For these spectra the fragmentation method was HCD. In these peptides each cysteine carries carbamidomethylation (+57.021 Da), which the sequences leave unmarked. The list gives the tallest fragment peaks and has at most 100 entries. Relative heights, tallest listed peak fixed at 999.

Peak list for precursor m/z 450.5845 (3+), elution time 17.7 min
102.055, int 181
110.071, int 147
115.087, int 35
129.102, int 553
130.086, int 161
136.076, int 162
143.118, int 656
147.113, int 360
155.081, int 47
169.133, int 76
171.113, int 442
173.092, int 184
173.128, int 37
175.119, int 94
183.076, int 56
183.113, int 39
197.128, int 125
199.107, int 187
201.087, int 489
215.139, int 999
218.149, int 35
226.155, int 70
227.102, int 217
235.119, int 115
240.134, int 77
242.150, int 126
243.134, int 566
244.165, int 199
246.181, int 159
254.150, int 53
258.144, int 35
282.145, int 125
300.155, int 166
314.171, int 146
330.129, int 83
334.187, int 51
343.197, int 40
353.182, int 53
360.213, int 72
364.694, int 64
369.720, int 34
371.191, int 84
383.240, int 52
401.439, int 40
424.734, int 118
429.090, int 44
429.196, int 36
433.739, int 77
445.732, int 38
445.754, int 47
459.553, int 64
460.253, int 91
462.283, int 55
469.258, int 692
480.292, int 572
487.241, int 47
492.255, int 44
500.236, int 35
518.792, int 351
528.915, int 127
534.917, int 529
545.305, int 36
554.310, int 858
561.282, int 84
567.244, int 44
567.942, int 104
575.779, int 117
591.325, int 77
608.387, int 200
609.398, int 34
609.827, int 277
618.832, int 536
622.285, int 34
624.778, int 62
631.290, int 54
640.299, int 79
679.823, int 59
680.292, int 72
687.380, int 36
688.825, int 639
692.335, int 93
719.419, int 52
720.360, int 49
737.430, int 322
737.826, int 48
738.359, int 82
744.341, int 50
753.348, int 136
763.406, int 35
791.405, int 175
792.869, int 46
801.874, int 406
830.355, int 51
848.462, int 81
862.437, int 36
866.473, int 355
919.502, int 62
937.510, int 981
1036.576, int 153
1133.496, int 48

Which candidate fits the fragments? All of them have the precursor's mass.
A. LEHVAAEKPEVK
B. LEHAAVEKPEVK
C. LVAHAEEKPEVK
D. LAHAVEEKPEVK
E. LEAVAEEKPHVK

E, i.e. LEAVAEEKPHVK. Matches (b and y ions) = 6 for A, 5 for B, 3 for C, 3 for D and 16 for E.

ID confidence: 99%
Annotation: 147.11 = y1; 246.18 = y2; 383.24 = y3; 480.29 = y4; 608.39 = y5; 737.43 = y6; 866.47 = y7; 433.74 = y7 2+; 937.51 = y8; 469.26 = y8 2+; 1036.58 = y9; 518.79 = y9 2+; 554.31 = y10 2+; 618.83 = y11 2+; 243.13 = b2; 314.17 = b3; 129.10 = y1-H2O; 130.09 = y1-NH3; 462.28 = y4-H2O; 719.42 = y6-H2O; 360.21 = y6-H2O 2+; 848.46 = y7-H2O; 424.73 = y7-H2O 2+; 919.50 = y8-H2O; 460.25 = y8-H2O 2+; 545.31 = y10-H2O 2+; 609.83 = y11-H2O 2+; 215.14 = a2; 143.12 = AV-CO internal; 171.11 = AV internal; 173.09 = EA-CO internal; 183.08 = EA-H2O internal; 201.09 = EA internal; 226.16 = KP internal; 235.12 = PH internal; 240.13 = EK-H2O internal; 242.15 = AVA internal; 258.14 = EK internal; 282.15 = EAV-H2O internal; 300.16 = EAV internal; 330.13 = AEE internal; 334.19 = PHV internal; 371.19 = EAVA internal; 429.20 = VAEE internal; 492.26 = EKPH internal; 102.06 = immonium E; 110.07 = immonium H